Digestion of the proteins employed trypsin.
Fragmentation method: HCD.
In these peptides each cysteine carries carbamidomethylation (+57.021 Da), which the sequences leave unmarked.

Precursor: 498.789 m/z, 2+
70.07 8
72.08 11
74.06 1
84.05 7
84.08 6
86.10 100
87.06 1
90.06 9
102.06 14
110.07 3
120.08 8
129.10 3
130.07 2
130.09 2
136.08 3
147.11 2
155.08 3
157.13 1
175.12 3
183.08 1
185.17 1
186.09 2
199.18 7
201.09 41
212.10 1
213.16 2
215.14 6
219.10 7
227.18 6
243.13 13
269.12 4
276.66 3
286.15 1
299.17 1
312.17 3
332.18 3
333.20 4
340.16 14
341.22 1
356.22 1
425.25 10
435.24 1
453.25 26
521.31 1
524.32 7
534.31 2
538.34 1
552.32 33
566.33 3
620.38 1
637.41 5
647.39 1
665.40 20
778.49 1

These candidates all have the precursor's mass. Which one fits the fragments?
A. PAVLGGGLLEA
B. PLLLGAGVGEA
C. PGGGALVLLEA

C, namely PGGGALVLLEA. b and y ions that find a matching peak: 6 for A, 3 for B and 11 for C.

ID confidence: 99%
Labelled peaks: immonium P = 70.07, immonium V = 72.08, immonium E-H2O = 84.05, immonium L/I = 86.10, y1 = 90.06, immonium E = 102.06, b2 = 155.08, LV-CO internal = 185.17, GGA internal = 186.09, LL-CO internal = 199.18, y2-H2O = 201.09, b3 = 212.10, LV internal = 213.16, LE-CO internal = 215.14, y2 = 219.10, LL internal = 227.18, LE internal = 243.13, b4 = 269.12, GGAL internal = 299.17, a5 = 312.17, y3 = 332.18, b5 = 340.16, GALV internal = 341.22, LLE internal = 356.22, a6 = 425.25, b6-H2O = 435.24, b6 = 453.25, a7 = 524.32, b7-H2O = 534.31, b7 = 552.32, a8 = 637.41, b8-H2O = 647.39, b8 = 665.40, b9 = 778.49